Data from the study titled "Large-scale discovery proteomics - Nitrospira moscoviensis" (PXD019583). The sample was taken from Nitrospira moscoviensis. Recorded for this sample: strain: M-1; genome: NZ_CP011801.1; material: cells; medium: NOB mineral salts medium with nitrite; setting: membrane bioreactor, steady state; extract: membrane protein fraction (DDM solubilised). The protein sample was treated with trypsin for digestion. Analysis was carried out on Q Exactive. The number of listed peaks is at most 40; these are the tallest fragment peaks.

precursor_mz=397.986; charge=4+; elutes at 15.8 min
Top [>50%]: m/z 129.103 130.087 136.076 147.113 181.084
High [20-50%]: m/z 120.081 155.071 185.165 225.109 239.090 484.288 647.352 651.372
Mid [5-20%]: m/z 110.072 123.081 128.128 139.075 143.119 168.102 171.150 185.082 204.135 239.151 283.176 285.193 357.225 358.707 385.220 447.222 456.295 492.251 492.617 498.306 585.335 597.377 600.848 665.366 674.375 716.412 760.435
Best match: IVREVYLLRGNEK - 99%
Modifications: none; Calculated monoisotopic mass: 1587.9097 Da; Intensity explained: 45%; Bond coverage: 7 of 12; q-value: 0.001; Source protein: Uncharacterized protein (NITMOv2_1768, A0A0K2GB67); Protein positions: 147-159; Organism: Nitrospira moscoviensis; Order taken from the database: V2-E4, L8-R9, G10-E12
Peak labels: y1-18 = 129.10, y1-17 = 130.09, imm(Y) = 136.08, y1 = 147.11, a2 = 185.17, y6^2 = 358.71, VRE internal = 385.22, y4 = 447.22, VREV internal = 484.29, y12^3 = 492.62, b4 = 498.31, b5 = 597.38, y6 = 716.41, b6 = 760.44